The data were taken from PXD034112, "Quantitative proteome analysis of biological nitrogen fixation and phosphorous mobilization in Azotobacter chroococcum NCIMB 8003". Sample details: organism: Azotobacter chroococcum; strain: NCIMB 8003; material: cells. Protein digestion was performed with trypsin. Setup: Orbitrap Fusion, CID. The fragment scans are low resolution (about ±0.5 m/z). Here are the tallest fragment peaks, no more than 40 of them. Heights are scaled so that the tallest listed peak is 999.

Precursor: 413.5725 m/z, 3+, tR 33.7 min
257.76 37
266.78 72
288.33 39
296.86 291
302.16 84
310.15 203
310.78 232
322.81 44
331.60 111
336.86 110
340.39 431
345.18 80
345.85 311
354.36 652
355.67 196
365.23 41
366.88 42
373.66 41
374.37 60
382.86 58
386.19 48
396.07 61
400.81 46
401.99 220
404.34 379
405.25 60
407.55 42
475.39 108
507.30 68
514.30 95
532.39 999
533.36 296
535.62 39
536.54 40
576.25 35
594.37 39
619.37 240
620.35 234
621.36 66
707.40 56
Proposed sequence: GVHVNLSGAGVTK
P(correct): 90%
Modified residues: none; Monoisotopic mass: 1237.6779 Da; Precursor error: +14.3 ppm; Explained intensity: 53%; Observed mass: 1237.696 Da; Residues whose order the peaks leave open: G1-N5, G10-K13
Fragment ions: y6++ = 266.78; y7++ = 310.15; b7++ = 354.36; y8++ = 366.88; b8++ = 382.86; y4 = 404.34; y4 M+1 = 405.25; y5 = 475.39; b5 = 507.30; y6-H2O = 514.30; y6 = 532.39; y6 M+1 = 533.36; y7 = 619.37; b7 = 707.40